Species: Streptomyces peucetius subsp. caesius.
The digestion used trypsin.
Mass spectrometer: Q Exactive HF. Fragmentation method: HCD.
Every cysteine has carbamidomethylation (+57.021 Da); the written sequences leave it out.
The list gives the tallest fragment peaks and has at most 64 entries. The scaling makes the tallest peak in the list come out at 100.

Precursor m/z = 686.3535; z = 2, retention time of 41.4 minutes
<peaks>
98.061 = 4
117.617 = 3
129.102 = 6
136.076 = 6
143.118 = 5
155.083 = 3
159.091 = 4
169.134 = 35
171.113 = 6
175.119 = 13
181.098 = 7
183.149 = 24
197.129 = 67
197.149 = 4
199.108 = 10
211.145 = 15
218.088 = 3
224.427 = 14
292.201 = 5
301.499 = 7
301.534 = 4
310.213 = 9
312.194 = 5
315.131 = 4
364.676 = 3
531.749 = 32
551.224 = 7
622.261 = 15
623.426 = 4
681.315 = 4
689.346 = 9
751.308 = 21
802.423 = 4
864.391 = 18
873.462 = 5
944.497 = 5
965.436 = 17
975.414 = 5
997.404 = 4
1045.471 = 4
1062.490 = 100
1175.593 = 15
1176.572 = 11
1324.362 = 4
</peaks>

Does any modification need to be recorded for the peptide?
No, none.

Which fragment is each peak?
175.119 → y1 +R
551.224 → y4 +SCE
622.261 → y5 +A
751.308 → y6 +E
864.391 → y7 +L
965.436 → y8 +T
1062.490 → y9 +P
531.749 → y9 2+
197.129 → b2 +VP
310.213 → b3 +L
1045.471 → y9-NH3
292.201 → b3-H2O
169.134 → a2
171.113 → internal PT-CO
181.098 → internal PT-H2O
183.149 → internal PL-CO
199.108 → internal PT
211.145 → internal PL
312.194 → internal LPT

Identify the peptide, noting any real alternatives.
{"VPLPTLEASCER": "confident"}

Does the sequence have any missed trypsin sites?
It has none.

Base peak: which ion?
The signal at m/z 1062.490 corresponds to y9, namely the last 9 residues (PTLEASCER), charge 1+.

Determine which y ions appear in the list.
y1, y4, y5, y6, y7, y8 and y9.